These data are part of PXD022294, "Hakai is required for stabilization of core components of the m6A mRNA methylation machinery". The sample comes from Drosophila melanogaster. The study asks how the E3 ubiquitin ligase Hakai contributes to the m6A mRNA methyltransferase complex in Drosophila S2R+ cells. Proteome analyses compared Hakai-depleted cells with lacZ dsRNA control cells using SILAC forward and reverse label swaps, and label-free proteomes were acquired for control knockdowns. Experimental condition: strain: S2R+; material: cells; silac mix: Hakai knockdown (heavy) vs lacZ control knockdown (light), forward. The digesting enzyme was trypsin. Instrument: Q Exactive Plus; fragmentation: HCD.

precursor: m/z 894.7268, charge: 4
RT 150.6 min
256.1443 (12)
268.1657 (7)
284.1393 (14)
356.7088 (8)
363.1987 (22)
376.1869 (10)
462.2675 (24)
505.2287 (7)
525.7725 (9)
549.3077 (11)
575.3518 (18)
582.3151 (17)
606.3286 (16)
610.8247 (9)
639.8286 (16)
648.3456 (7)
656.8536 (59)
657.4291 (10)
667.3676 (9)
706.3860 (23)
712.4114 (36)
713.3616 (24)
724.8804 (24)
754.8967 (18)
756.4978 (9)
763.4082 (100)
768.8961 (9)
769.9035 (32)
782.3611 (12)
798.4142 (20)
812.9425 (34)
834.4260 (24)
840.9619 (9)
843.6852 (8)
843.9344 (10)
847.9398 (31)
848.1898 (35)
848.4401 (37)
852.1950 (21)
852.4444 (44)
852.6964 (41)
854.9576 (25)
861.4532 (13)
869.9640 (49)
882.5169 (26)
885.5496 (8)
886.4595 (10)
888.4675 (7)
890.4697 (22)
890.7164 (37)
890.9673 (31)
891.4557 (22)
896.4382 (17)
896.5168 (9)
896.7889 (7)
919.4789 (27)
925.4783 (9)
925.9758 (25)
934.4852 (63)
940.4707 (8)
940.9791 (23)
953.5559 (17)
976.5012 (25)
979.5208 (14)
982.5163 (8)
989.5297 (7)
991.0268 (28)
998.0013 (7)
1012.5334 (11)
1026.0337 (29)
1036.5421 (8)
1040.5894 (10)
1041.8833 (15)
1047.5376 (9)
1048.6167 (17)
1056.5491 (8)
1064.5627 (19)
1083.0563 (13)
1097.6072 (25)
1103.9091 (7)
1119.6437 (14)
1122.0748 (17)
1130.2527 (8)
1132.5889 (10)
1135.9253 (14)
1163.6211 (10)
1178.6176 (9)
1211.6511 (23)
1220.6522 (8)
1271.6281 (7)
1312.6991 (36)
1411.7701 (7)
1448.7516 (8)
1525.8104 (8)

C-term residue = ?
R, that is, arginine.

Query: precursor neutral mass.
Result 3574.878 Da; calc: (m/z − 1.00728) × 4.

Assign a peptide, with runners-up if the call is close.
1. GLPWSATHKEILDFLENVNVTNGSAGIHLVTSR 99%

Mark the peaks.
| m/z | ion |
|---|---|
| 763.4082 | y15++ |
| 934.4852 | y18++ |
| 656.8536 | y13++ |
| 869.9640 | y17++ |
| 852.4444 | y31++++ iso1 |
| 852.6964 | y31++++ iso2 |
| 890.7164 | precursor-NH3++++ iso1 |
| 712.4114 | y6 |
| 1312.6991 | y13 |
| 812.9425 | y16++ |
| 890.9673 | precursor-NH3++++ iso2 |
| 1026.0337 | b18++ |
| 991.0268 | y19++ |
| 919.4789 | b16++ |
| 882.5169 | y8 |
| 854.9576 | b15++ |
| 1097.6072 | y11 |
| 976.5012 | b17++ |
| 925.9758 | y18-NH3++ |
| 724.8804 | b13++ |
| 713.3616 | b7 |
| 462.2675 | y4 |
| 706.3860 | y14++ |
| 1211.6511 | y12 |
| 890.4697 | precursor-NH3++++ |
| 363.1987 | y3 |
| 852.1950 | y31++++ |
| 798.4142 | b14++ |
| 1064.5627 | y20++ |
| 575.3518 | y5 |
| 754.8967 | y15-NH3++ |
| 1122.0748 | y21++ |
| 953.5559 | y9 |
| 606.3286 | y12++ |
| 1135.9253 | y31+++ |
| 284.1393 | internal-PW |
| 1083.0563 | b19++ |
| 861.4532 | y17-NH3++ |
| 256.1443 | internal-PW-CO |
| 1012.5334 | y28+++ |
| 549.3077 | y11++ |
| 376.1869 | internal-LDF |
| 1040.5894 | y10 |
| 1132.5889 | b20++ |
| 667.3676 | b12++ |
| 610.8247 | b11++ |
| 925.4783 | y18-H2O++ |
| 1178.6176 | y22++ |
| 1525.8104 | y15 |
| 356.7088 | y6++ |
| 982.5163 | y19-NH3++ |
| 1448.7516 | b13 |
| 1220.6522 | b11 |
| 648.3456 | y13-NH3++ |
| 268.1657 | b3 |
| 1411.7701 | y14 |
| 505.2287 | internal-DFLE |